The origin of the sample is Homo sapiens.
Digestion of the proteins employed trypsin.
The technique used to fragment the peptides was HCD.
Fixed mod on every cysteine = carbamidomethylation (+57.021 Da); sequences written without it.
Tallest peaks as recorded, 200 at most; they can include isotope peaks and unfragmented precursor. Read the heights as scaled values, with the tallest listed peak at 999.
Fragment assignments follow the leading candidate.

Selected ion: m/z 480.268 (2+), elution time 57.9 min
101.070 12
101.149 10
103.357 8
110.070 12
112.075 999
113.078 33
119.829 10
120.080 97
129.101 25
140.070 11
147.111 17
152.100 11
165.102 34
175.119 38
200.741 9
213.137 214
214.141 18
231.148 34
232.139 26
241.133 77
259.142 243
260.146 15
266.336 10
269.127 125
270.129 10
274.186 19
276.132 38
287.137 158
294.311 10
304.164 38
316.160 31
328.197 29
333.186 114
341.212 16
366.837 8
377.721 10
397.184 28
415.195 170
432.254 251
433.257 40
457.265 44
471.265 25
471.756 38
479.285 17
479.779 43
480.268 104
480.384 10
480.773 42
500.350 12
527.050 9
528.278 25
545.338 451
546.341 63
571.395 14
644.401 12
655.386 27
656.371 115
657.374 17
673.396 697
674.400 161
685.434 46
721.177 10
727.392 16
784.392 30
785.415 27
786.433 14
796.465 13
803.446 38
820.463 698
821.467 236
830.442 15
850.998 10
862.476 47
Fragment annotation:
175.119  y1 +R
232.139  y2 +G
333.186  y3 +T
432.254  y4 +V
545.338  y5 +L
673.396  y6 +Q
820.463  y7 +F
140.070  b1 +[Acetyl]-P
287.137  b2 +F
415.195  b3 +Q
528.278  b4 +L
785.415  b7 +VTG
316.160  y3-NH3
655.386  y6-H2O
656.371  y6-NH3
328.197  y6-H2O²⁺
269.127  b2-H2O
397.184  b3-H2O
112.075  a1
259.142  a2
471.265  p-H2O²⁺
471.756  p-NH3²⁺
480.268  p²⁺
276.132  FQ internal
101.070  imm Q
120.080  imm F
113.078  a1 isotope
260.146  a2 isotope
270.129  b2-H2O isotope
433.257  y4 isotope
480.773  p²⁺ isotope
546.341  y5 isotope
657.374  y6-NH3 isotope
674.400  y6 isotope
821.467  y7 isotope
Candidate: [Acetyl]-PFQLVTGR
Chance of being right: 0.99
Modifications: acetylation on the N-terminus | Explained intensity: 84% | From protein: Alcohol dehydrogenase class-3 (ADH5, P11766) | Protein positions: 305-312 | Taxon: Homo sapiens | Measured neutral mass: 958.521 Da | Stretches of unproven order: none